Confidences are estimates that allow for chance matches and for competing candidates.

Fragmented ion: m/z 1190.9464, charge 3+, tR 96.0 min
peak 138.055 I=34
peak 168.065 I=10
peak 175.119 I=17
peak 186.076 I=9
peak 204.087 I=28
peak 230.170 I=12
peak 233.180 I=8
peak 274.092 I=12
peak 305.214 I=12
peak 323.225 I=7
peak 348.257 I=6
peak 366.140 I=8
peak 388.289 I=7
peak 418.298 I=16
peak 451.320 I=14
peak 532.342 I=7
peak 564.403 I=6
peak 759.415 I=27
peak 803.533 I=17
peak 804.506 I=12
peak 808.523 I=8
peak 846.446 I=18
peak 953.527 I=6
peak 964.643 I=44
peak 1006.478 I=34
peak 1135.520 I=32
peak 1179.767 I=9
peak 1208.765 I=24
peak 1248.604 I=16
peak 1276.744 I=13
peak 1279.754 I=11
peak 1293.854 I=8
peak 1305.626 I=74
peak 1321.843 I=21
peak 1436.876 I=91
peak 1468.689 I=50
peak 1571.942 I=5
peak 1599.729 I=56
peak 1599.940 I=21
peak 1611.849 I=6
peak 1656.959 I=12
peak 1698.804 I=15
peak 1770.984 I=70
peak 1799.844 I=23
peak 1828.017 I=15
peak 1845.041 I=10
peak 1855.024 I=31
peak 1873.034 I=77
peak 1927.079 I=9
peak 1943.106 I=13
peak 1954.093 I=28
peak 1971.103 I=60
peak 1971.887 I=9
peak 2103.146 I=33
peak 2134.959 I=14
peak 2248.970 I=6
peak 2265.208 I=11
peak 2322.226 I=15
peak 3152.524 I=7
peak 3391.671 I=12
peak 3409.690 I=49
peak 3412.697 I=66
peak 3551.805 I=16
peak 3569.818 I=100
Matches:
* (tmtpro)-LNK(tmtpro)PFLDYGDTVMYGLEC(cam)SPSTWIR (near certain, 99%)
PTMs: a TMTpro tag on the N-terminus, a TMTpro tag on K3 and carbamidomethylation on C18
Theoretical neutral mass: 3569.8184 Da
Mass error: -0.3 ppm
Share of listed intensity explained: 54%
From protein: Proton-coupled amino acid transporter 1 (Slc36a1, Q924A5)
Position in protein: 108-132
Organism: Rattus norvegicus
Precursor neutral mass: 3569.817 Da
Order not shown by the fragments: P4-F5, P20-I24
Peaks accounted for:
peak 138.055 I=34 "?"
peak 168.065 I=10 "?"
peak 175.119 I=17 "y1"
peak 186.076 I=9 "?"
peak 204.087 I=28 "?"
peak 230.170 I=12 "?"
peak 233.180 I=8 "?"
peak 274.092 I=12 "?"
peak 305.214 I=12 "cleaved tag"
peak 323.225 I=7 "?"
peak 348.257 I=6 "?"
peak 366.140 I=8 "?"
peak 388.289 I=7 "?"
peak 418.298 I=16 "b1"
peak 451.320 I=14 "?"
peak 532.342 I=7 "b2"
peak 564.403 I=6 "?"
peak 759.415 I=27 "y6"
peak 803.533 I=17 "?"
peak 804.506 I=12 "?"
peak 808.523 I=8 "?"
peak 846.446 I=18 "y7"
peak 953.527 I=6 "?"
peak 964.643 I=44 "b3"
peak 1006.478 I=34 "y8"
peak 1135.520 I=32 "y9"
peak 1179.767 I=9 "?"
peak 1208.765 I=24 "b5"
peak 1248.604 I=16 "y10"
peak 1276.744 I=13 "?"
peak 1279.754 I=11 "?"
peak 1293.854 I=8 "a6"
peak 1305.626 I=74 "y11"
peak 1321.843 I=21 "b6"
peak 1436.876 I=91 "b7"
peak 1468.689 I=50 "y12"
peak 1571.942 I=5 "a8"
peak 1599.729 I=56 "y13"
peak 1599.940 I=21 "b8"
peak 1611.849 I=6 "?"
peak 1656.959 I=12 "b9"
peak 1698.804 I=15 "y14"
peak 1770.984 I=70 "?"
peak 1799.844 I=23 "y15"
peak 1828.017 I=15 "?"
peak 1845.041 I=10 "a11"
peak 1855.024 I=31 "b11-H2O"
peak 1873.034 I=77 "b11"
peak 1927.079 I=9 "?"
peak 1943.106 I=13 "?"
peak 1954.093 I=28 "b12-H2O"
peak 1971.103 I=60 "?"
peak 1971.887 I=9 "y17"
peak 2103.146 I=33 "b13"
peak 2134.959 I=14 "y18"
peak 2248.970 I=6 "?"
peak 2265.208 I=11 "?"
peak 2322.226 I=15 "?"
peak 3152.524 I=7 "?"
peak 3391.671 I=12 "?"
peak 3409.690 I=49 "?"
peak 3412.697 I=66 "?"
peak 3551.805 I=16 "?"
peak 3569.818 I=100 "?"

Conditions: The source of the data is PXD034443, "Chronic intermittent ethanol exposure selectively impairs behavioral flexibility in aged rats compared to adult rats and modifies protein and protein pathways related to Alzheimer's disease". Sample from Rattus norvegicus. Conditions of this sample: material: hippocampus; time: aged (70 weeks old at start); tmt mix: ethanol gavage and water gavage rats; fraction: 13. Cleaved with trypsin. The instrument was Q Exactive HF.